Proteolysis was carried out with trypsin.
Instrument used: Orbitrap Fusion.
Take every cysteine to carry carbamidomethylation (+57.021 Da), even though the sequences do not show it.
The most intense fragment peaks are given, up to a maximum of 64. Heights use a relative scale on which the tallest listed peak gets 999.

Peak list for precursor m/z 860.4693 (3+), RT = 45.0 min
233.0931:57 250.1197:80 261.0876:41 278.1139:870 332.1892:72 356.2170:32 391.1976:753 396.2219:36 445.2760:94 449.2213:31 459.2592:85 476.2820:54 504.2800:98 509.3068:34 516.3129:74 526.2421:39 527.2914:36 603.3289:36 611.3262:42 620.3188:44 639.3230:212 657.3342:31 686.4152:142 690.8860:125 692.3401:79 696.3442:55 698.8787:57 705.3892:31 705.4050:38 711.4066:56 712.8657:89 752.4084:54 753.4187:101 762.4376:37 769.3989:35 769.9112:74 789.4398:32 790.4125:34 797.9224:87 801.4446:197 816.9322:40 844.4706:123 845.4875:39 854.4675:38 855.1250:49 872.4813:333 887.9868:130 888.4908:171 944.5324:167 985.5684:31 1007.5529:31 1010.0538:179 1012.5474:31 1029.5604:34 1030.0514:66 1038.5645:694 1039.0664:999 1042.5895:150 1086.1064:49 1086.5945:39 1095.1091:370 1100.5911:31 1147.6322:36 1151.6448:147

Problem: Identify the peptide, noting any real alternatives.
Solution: YNIIGMISHLGPQLGIADGIALANK [near certain, 99%]

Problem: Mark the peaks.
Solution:
mz,ion
332.1892,y3
445.2760,y4
516.3129,y5
686.4152,y7
801.4446,y8
872.4813,y9
985.5684,y10
1042.5895,y11
690.8860,y14^2
844.4706,y17^2
887.9868,y18^2
944.5324,y19^2
1010.0538,y20^2
1038.5645,y21^2
1095.1091,y22^2
1151.6448,y23^2
278.1139,b2
391.1976,b3
504.2800,b4
692.3401,b6
712.8657,b13^2
769.3989,b14^2
797.9224,b15^2
854.4675,b16^2
1029.5604,y21-18^2
1030.0514,y21-17^2
1086.1064,y22-18^2
1086.5945,y22-17^2
261.0876,b2-17
250.1197,a2
476.2820,a4
396.2219,internal LGPQ
509.3068,internal PQLGI
888.4908,y18^2 iso1
1039.0664,y21^2 iso1

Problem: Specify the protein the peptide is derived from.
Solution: 2-oxoisovalerate dehydrogenase E1 component (SAMN02927916_2013, A0ABY0LNA9, Flavobacterium anhuiense), residues 111 to 135; number of other genes with the same peptide: 2.